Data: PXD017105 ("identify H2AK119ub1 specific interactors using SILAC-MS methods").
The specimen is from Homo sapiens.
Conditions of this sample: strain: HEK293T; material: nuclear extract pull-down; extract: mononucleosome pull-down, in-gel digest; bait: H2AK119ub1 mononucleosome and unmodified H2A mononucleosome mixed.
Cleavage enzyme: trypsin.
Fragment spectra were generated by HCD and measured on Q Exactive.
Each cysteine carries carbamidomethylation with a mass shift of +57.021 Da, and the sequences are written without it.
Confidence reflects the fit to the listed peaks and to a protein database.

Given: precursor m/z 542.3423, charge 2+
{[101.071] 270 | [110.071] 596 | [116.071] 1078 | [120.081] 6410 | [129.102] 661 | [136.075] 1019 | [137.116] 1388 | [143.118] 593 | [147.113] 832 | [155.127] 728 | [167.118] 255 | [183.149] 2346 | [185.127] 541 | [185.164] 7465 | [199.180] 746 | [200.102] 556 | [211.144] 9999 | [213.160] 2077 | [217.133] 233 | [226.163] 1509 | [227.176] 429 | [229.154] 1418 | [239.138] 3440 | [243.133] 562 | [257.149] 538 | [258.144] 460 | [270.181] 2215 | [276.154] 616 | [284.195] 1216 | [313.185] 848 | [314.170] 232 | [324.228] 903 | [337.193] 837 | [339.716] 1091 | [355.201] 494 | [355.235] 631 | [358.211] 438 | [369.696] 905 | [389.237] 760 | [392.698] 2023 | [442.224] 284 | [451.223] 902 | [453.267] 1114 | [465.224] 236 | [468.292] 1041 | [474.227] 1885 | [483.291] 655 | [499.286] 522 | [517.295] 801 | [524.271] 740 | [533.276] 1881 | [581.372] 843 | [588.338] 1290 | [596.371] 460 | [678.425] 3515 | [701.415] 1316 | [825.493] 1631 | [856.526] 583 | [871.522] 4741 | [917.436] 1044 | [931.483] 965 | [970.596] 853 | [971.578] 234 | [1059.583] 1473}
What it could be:
#1 IVGLLAQLEK (0.99)
Modifications: none
Calculated monoisotopic mass: 1082.6699 Da
Share of listed intensity explained: 35%
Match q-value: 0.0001
Protein: Cytosolic carboxypeptidase 1 (AGTPBP1, Q9UPW5)
Stretches of unproven order: none
Assignments:
147.113: y1
276.154: y2
389.237: y3
517.295: y4
588.338: y5
701.415: y6
871.522: y8
970.596: y9
213.160: b2
270.181: b3
129.102: y1-H2O
258.144: y2-H2O
499.286: y4-H2O
678.425: b7-NH3
185.164: a2
284.195: internal GLL
313.185: internal LAQ
355.235: internal GLLA
101.071: imm. Q